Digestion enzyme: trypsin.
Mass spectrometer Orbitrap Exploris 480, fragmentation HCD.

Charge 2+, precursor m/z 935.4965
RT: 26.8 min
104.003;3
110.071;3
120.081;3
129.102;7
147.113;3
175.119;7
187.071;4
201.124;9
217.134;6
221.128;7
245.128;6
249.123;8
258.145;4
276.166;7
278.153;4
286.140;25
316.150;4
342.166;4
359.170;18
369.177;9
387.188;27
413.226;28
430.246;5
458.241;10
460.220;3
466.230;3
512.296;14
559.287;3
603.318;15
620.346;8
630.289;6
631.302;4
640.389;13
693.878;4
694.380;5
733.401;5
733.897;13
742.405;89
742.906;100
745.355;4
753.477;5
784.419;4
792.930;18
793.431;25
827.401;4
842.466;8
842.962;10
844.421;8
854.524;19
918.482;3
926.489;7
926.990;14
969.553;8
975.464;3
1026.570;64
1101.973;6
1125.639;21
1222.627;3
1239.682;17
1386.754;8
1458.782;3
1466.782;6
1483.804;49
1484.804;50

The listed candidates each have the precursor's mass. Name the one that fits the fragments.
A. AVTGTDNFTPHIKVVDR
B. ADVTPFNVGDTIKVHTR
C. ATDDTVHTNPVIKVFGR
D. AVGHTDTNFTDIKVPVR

B.

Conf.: near certain
Peak annotations: 110.071: immonium H, 120.081: immonium F, 175.119: y_1, 187.071: b_2, 201.124: VT internal, 217.134: PF-CO internal, 245.128: PF internal, 258.145: a_3, 276.166: y_2, 286.140: b_3, 316.150: DVT internal, 359.170: PFN internal, 369.177: b_4-H2O, 387.188: b_4, 413.226: y_3, 458.241: PFNV internal, 460.220: TPFN internal, 466.230: b_5-H2O, 512.296: y_4, 620.346: y_11^2, 630.289: PFNVGD internal, 640.389: y_5, 693.878: y_12^2, 694.380: y_12^2 13C, 733.401: y_13-H2O^2, 733.897: y_13-NH3^2, 742.405: y_13^2, 742.906: y_13^2 13C, 745.355: b_7, 753.477: y_6, 784.419: y_14-NH3^2, 792.930: y_14^2, 793.431: y_14^2 13C, 827.401: b_8-NH3, 842.466: y_15^2, 842.962: y_15^2 13C, 844.421: b_8, 854.524: y_7, 926.489: precursor-H2O^2, 926.990: precursor-NH3^2, 969.553: y_8, 1026.570: y_9, 1125.639: y_10, 1239.682: y_11, 1386.754: y_12, 1466.782: y_13-NH3, 1483.804: y_13, 1484.804: y_13 13C